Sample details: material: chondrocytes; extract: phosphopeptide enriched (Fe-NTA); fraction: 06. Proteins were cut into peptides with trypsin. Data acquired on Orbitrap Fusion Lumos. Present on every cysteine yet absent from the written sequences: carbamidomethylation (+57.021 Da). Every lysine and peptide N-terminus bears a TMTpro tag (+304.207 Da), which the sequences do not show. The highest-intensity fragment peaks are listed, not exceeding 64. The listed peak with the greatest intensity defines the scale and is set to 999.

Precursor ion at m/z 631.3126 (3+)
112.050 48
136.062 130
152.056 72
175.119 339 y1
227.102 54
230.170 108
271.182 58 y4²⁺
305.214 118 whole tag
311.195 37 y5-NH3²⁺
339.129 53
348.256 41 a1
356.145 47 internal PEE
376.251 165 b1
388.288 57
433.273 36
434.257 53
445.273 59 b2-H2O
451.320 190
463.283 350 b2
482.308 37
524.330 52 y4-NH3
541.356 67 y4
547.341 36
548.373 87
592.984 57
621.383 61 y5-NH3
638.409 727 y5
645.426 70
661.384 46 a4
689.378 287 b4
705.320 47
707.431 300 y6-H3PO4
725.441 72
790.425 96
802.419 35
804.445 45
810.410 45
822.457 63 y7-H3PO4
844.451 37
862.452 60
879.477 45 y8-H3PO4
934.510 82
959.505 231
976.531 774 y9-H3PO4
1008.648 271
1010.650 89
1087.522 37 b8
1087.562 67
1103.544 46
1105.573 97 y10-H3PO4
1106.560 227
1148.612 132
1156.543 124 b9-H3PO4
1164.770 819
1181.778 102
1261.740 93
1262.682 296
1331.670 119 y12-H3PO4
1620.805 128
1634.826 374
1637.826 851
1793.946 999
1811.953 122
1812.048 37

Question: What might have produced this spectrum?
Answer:
#1 ASPEEPGDS(+79.97)PPLRR, 0.99

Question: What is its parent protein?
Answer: Sterol regulatory element-binding protein cleavage-activating protein (Scap, Q6GQT6), residues 842 to 855.

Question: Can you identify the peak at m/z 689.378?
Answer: mz=689.378; ion=b4; description=the first 4 residues (ASPE), charge 1+

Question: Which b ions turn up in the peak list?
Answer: b1, b2, b4 and b8.

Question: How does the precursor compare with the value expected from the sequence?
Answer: Calculation gives m/z 631.3127, hence an error of -0.1 ppm.